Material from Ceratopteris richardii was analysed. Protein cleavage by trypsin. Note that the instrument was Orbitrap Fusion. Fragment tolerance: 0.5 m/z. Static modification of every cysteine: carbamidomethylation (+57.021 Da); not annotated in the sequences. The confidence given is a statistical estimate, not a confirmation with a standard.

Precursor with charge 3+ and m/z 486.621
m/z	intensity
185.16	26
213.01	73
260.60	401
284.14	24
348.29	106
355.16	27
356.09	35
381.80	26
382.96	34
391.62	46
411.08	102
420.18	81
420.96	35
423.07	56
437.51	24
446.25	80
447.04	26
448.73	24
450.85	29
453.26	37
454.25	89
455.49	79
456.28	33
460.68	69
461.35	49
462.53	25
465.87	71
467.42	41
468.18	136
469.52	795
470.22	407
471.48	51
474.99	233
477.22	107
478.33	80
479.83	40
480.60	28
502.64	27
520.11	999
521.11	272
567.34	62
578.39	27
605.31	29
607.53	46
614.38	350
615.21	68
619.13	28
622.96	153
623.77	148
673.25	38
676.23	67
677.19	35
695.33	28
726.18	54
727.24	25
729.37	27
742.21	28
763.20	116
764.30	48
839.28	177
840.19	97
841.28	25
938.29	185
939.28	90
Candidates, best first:
* VIAAVIQSGVPFTR	99%
Theoretical neutral mass: 1456.8402 Da | Explained intensity: 66% | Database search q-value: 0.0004 | From protein: NmrA-like domain-containing protein (KP509_02G102700, A0A8T2V979) | Position in protein: 136-149 | Taxon: Ceratopteris richardii | Precursor neutral mass: 1456.841 Da | Order not shown by the fragments: V1-I2, F12-R14
What each peak is: b2 at 213.01, y4++ at 260.60, b7++ at 348.29, b4 at 355.16, b8++ at 391.62, b9-H2O++ at 411.08, b9++ at 420.18, y3 at 423.07, y8++ at 446.25, b5 at 454.25, b10++ at 469.52, y9++ at 502.64, y4 at 520.11, y4 13C at 521.11, b6 at 567.34, y12-H2O++ at 614.38, y5 at 619.13, y12++ at 622.96, y6 at 676.23, y6 13C at 677.19, b7 at 695.33, y7 at 763.20, b9 at 839.28, b9 13C at 840.19, b10 at 938.29, b10 13C at 939.28